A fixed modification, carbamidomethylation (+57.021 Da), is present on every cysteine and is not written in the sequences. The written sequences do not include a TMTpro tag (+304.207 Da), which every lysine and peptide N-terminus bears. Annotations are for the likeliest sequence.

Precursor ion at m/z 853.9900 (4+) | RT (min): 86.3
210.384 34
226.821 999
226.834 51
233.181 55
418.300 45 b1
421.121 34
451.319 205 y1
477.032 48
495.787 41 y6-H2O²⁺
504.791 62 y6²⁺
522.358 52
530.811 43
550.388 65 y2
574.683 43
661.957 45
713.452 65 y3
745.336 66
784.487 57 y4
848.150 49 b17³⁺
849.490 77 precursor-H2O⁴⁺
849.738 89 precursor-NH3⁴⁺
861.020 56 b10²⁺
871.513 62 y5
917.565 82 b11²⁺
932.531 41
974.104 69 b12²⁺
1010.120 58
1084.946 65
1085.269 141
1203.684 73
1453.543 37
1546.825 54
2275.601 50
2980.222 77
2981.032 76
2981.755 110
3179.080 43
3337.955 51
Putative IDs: {"LLETEGIKEVLIAEEEHSAYVK": "90%"}
Mods: only the fixed ones
Monoisotopic mass: 3411.9323 Da
Mass error: -0.4 ppm
Intensity explained: 30%
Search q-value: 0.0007
Observed mass: 3411.931 Da
Order not shown by the fragments: L2-V10, A13-E16

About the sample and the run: The protease here was trypsin. Run on Orbitrap Fusion Lumos.